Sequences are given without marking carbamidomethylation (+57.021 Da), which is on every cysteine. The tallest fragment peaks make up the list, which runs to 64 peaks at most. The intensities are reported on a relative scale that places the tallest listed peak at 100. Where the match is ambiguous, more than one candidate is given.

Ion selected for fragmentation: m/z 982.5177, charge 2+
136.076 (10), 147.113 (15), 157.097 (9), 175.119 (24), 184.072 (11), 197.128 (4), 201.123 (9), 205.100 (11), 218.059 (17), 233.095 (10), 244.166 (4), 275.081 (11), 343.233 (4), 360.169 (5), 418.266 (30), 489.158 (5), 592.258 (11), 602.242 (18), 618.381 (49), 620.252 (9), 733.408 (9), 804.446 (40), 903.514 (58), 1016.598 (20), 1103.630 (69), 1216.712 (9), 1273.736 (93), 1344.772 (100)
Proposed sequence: TMGCGIAGLSIVADSLSAIK - secure, 99%
Elemental formula: C83H146N22O28S2 | Calculated monoisotopic mass: 1963.0118 Da | Matched intensity: 89% | Bond coverage: 12 of 19 | Observed mass: 1963.021 Da | Stretches of unproven order: T1-M2, G3-I6, S15-L16, S17-I19
What each peak is:
136.076 10 ?
147.113 15 y1+
157.097 9 ?
175.119 24 ?
184.072 11 ?
197.128 4 ?
201.123 9 internal LS
205.100 11 a2+
218.059 17 internal GC
233.095 10 b2+
244.166 4 ?
275.081 11 internal GCG
343.233 4 ?
360.169 5 ?
418.266 30 y4+
489.158 5 b5-H2O+
592.258 11 a6+
602.242 18 b6-H2O+
618.381 49 y6+
620.252 9 b6+
733.408 9 y7+
804.446 40 y8+
903.514 58 y9+
1016.598 20 y10+
1103.630 69 y11+
1216.712 9 y12+
1273.736 93 y13+
1344.772 100 y14+

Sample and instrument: For digestion, trypsin was used. MS/MS acquired on Q Exactive HF.